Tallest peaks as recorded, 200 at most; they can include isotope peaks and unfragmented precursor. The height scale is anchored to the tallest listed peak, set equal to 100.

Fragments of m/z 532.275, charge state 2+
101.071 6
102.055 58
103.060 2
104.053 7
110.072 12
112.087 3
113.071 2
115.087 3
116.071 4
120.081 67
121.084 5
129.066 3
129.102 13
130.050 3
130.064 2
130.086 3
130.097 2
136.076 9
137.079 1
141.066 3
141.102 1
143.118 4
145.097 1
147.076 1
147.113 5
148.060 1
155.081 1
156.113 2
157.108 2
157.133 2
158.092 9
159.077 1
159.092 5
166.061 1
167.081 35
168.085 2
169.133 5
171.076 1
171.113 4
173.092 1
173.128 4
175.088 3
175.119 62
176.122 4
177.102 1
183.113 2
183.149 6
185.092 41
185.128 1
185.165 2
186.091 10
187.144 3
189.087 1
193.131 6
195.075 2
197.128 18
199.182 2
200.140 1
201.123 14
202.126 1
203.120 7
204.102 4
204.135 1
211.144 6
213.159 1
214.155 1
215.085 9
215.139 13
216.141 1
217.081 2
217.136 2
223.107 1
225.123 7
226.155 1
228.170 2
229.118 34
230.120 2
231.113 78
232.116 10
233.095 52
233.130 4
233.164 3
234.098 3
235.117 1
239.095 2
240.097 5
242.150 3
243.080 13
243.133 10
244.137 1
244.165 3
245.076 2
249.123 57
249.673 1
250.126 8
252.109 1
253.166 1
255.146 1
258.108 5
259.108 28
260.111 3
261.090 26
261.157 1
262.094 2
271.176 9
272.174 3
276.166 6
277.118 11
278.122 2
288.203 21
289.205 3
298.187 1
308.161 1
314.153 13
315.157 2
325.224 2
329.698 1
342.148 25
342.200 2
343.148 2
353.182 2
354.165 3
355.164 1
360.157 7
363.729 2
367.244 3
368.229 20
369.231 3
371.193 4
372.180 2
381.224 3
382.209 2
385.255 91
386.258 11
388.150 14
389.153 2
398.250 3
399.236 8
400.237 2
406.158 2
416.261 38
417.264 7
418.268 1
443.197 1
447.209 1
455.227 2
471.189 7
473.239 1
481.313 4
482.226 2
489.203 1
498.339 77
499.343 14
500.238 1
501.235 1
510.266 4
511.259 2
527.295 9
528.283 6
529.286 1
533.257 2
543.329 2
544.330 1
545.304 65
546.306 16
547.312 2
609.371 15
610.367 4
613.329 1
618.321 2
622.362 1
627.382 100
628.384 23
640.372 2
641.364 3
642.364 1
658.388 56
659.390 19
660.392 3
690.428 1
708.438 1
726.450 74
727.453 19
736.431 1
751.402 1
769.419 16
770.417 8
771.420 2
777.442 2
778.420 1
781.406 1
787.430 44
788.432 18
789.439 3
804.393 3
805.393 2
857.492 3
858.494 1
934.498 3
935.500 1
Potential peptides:
1. EFELEQLR, confident
Formula: C47H74N12O16 | Theoretical neutral mass: 1062.5346 Da | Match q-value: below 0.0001 | Source protein: Cornetto, isoform C (corn, Q8IQ73) | Position in protein: 384-391 | Species: Drosophila melanogaster | Neutral mass: 1062.535 Da | Order not shown by the fragments: none
What each peak is: 101.071 (immonium Q) | 102.055 (a(1)) | 103.060 (a(1) isotope) | 112.087 (immonium R-NH3) | 120.081 (immonium F) | 121.084 (immonium F isotope) | 157.108 (y(1)-H2O) | 158.092 (y(1)-NH3) | 175.119 (y(1)) | 176.122 (y(1) isotope) | 249.123 (a(2)) | 250.126 (a(2) isotope) | 259.108 (b(2)-H2O) | 260.111 (b(2)-H2O isotope) | 271.176 (y(2)-NH3) | 277.118 (b(2)) | 278.122 (b(2) isotope) | 288.203 (y(2)) | 289.205 (y(2) isotope) | 329.698 (y(5)++) | 353.182 (internal LEQ-H2O) | 371.193 (internal LEQ) | 388.150 (b(3)-H2O) | 389.153 (b(3)-H2O isotope) | 398.250 (y(3)-H2O) | 399.236 (y(3)-NH3) | 400.237 (y(3)-NH3 isotope) | 406.158 (b(3)) | 416.261 (y(3)) | 417.264 (y(3) isotope) | 418.268 (y(3) 2nd isotope) | 500.238 (internal ELEQ) | 501.235 (b(4)-H2O) | 527.295 (y(4)-H2O) | 545.304 (y(4)) | 546.306 (y(4) isotope) | 547.312 (y(4) 2nd isotope) | 640.372 (y(5)-H2O) | 641.364 (y(5)-NH3) | 642.364 (y(5)-NH3 isotope) | 658.388 (y(5)) | 659.390 (y(5) isotope) | 660.392 (y(5) 2nd isotope) | 769.419 (y(6)-H2O) | 770.417 (y(6)-H2O isotope) | 771.420 (y(6)-H2O 2nd isotope) | 787.430 (y(6)) | 788.432 (y(6) isotope) | 789.439 (y(6) 2nd isotope) | 934.498 (y(7)) | 935.500 (y(7) isotope)

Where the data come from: Species sampled: Drosophila melanogaster. The digesting enzyme was trypsin. Instrument used: Q Exactive. Fragmentation used: HCD.